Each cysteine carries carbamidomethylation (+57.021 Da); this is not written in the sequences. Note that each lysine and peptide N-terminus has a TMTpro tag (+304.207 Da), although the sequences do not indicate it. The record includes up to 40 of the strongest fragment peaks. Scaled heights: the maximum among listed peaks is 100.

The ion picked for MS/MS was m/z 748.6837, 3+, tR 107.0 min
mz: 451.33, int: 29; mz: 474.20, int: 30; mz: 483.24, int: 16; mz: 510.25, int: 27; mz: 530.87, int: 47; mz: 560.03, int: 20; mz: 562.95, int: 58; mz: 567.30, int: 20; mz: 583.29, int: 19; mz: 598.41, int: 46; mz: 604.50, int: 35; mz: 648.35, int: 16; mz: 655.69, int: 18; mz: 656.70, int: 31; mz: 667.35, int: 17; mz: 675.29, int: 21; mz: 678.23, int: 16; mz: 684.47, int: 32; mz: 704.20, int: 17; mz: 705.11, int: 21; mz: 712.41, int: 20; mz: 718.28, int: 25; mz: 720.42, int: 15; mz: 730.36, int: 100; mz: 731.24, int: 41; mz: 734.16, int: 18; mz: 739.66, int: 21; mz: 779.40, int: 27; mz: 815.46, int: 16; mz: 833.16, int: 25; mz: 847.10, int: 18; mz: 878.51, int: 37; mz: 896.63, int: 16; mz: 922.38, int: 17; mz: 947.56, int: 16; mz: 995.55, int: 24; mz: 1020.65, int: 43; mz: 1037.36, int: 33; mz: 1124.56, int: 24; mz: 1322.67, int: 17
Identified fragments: y4 at 562.95 | b2 at 583.29 | b8²⁺ at 604.50 | y5 at 678.23 | b4 at 779.40 | b5 at 878.51 | b13-H2O²⁺ at 896.63 | y7 at 922.38 | b6-H2O at 947.56 | b15²⁺ at 1020.65 | y8 at 1037.36 | b9 at 1322.67
Candidates, best first:
1. DYPVVSIEDPFDQDDW (fairly confident, 90%)
Error: +2.7 ppm | Bonds covered: 8 of 15 | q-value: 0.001 | Measured neutral mass: 2243.029 Da | Termini: one end was not made by the enzyme | Order not fixed by the main ion series: D1-Y2, P3-V4, S6-E8, P10-F11, Q13-D15

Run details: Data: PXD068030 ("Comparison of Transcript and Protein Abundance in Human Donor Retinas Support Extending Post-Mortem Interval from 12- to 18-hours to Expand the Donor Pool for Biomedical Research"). The specimen is from Homo sapiens. Recorded for this sample: material: retina (macular punch inferior to fovea); mixed in multiplex: post-mortem interval 12 h and 18 h, 7 donors; fraction: high pH fraction 20% acetonitrile. enzyme=trypsin. Peptides were fragmented with CID and the spectra were recorded on Orbitrap Eclipse. Fragments were measured at unit resolution, so match them within 0.5 m/z.